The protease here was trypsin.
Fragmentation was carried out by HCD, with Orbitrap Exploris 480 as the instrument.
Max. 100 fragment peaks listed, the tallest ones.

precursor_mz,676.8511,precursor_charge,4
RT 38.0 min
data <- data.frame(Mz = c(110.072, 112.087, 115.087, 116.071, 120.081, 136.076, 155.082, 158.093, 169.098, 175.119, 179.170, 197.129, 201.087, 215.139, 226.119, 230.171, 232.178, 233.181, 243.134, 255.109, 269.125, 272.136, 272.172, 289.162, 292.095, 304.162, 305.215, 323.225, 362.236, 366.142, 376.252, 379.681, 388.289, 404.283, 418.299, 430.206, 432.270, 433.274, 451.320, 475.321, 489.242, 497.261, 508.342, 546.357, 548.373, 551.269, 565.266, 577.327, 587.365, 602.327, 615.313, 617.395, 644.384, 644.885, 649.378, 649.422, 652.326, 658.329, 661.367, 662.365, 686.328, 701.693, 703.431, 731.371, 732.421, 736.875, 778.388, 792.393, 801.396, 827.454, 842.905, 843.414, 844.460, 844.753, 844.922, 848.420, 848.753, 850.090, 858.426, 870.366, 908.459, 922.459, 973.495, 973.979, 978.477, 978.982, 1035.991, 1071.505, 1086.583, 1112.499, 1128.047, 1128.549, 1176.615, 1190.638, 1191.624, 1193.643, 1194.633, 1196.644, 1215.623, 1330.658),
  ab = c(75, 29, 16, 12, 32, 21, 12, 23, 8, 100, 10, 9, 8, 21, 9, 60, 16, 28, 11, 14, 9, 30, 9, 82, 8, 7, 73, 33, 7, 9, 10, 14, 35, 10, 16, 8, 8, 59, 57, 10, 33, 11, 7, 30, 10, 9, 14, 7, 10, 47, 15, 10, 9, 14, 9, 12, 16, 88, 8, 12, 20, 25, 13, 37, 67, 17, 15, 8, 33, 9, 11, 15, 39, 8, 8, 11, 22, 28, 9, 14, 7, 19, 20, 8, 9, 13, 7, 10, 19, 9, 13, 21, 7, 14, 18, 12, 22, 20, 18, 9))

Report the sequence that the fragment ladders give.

The neutral mass is 2703.375 Da for the 4+ precursor at m/z 676.8511.

The y ladder begins at 19.018 (water plus a proton) and is read from the C-terminus:
y1 175.119: +156.101 = R
y2 289.162: +114.043 = N
y4 489.242: +200.080 = a gap, perhaps A + E, or C + P
y5 602.327: +113.085 = L/I
y6 731.371: +129.044 = E
y7 844.460: +113.089 = L/I
y8 973.495: +129.035 = E
y9 1086.583: +113.088 = L/I
y10 1215.623: +129.040 = E
y11 1330.658: +115.035 = D
Mass difference, last y ion to MH+: 1373.72 = an open gap

The b series is read from the N-terminus and starts from a proton (1.007):
b1 433.274: +432.267 = Q with the terminal +304.21
b2 546.357: +113.083 = L/I
b3 617.395: +71.038 = A
b4 732.421: +115.026 = D

Between the cleavages of b 732.421 and y 1330.658, by the precursor mass: 642.31 = an open gap

Result: [+304.2071]-QLAD[642.31 Da]DELELEL[200.080 Da]NR, incomplete where a mass is shown. Leu and Ile weigh the same, so both are written L.

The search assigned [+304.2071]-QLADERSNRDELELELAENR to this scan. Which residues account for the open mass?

Gap 642.31 -> ERSNR (642.320)
Gap 200.080 -> AE (200.080)
Whole peptide: calculated 2703.375 Da, measured 2703.375.

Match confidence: confident, 99%
Fragment ions: 175.119 is y1, 289.162 is y2, 489.242 is y4, 602.327 is y5, 731.371 is y6, 844.460 is y7, 973.495 is y8, 1086.583 is y9, 1215.623 is y10, 1330.658 is y11, 922.459 is y15²⁺, 615.313 is y15³⁺, 658.329 is y16³⁺, 433.274 is b1, 546.357 is b2, 617.395 is b3, 732.421 is b4, 497.261 is b10³⁺, 701.693 is b15³⁺, 158.093 is y1-NH3, 272.136 is y2-NH3, 792.393 is y13-NH3²⁺, 978.477 is y16-NH3²⁺, 1035.991 is y17-NH3²⁺, 1071.505 is y18-NH3²⁺, 1128.047 is y19-NH3²⁺, 736.875 is b10-NH3²⁺, 801.396 is b11-NH3²⁺, 201.087 is internal-AE, 215.139 is internal-EL-CO, 243.134 is internal-EL, 112.087 is immonium R-NH3, 305.215 is intact tag, 978.982 is y16-NH3²⁺ isotope, 1128.549 is y19-NH3²⁺ isotope